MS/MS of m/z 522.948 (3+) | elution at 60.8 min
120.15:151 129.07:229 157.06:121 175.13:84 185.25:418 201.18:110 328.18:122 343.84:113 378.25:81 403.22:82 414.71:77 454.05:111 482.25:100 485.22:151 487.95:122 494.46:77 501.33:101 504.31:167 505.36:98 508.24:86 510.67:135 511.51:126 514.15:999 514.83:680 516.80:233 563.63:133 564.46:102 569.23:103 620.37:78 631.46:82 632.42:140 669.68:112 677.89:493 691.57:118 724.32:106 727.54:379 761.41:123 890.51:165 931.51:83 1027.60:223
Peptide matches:
1. IVDIVHEEFPNVR: almost certain, 99%
Matched intensity: 47%; Bond coverage: 8 of 12; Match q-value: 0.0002; Measured neutral mass: 1565.822 Da
Peak labels: F immonium (120.15) | y1 (175.13) | a2 (185.25) | b3 (328.18) | y8++ (514.15) | y10++ (620.37) | y5 (632.42) | y11++ (677.89) | y12++ (727.54) | y6 (761.41) | y7 (890.51) | y8 (1027.60)

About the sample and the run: The analysed material came from Methylorubrum extorquens PA1. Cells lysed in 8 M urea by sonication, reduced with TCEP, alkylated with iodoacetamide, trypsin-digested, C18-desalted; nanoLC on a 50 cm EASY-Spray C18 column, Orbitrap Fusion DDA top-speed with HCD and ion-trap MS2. Cleaved with trypsin. Spectra were recorded on Orbitrap Fusion using HCD fragmentation. Fragment masses are of low resolution, good to about 0.5 m/z.